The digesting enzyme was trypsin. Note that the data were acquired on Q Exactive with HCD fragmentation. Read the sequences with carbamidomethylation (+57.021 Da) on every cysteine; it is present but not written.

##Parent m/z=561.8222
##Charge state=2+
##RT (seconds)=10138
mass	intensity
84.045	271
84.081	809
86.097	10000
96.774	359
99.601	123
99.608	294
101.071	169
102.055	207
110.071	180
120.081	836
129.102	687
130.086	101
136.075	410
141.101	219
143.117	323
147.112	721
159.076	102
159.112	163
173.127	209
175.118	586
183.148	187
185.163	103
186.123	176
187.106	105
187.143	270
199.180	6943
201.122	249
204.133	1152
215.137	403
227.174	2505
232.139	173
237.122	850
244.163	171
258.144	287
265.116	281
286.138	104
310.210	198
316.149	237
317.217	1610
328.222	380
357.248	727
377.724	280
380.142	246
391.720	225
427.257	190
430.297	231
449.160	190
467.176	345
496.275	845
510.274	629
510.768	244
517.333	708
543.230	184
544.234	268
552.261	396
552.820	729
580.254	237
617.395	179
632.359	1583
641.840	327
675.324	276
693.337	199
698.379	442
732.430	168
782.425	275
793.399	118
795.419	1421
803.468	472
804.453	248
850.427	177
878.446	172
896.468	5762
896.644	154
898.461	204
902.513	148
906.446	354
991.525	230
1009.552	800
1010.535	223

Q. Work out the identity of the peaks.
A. {"immonium L/I": 86.097, "a2": 199.180, "y8": 896.468, "b2": 227.174, "y3": 317.217, "y6": 632.359, "y7": 795.419, "y2": 204.133, "internal-TY-CO": 237.122, "y9-H2O²⁺": 496.275, "immonium K-NH3": 84.081, "y9": 1009.552, "p-H2O²⁺": 552.820, "y1": 147.112, "y5": 517.333, "y1-H2O": 129.102, "immonium Y": 136.075, "internal-LT": 215.137, "b3": 328.222, "internal-TYDS": 467.176, "internal-TY": 265.116, "internal-LT-CO": 187.143, "internal-SI": 201.122, "internal-TYD": 380.142, "internal-DSI": 316.149, "y4": 430.297, "internal-SI-CO": 173.127, "b6": 693.337, "b3-H2O": 310.210, "y2-H2O": 186.123, "y2-NH3": 187.106, "y1-NH3": 130.086}

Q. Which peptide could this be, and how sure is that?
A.
  LLTYDSILGK | 99%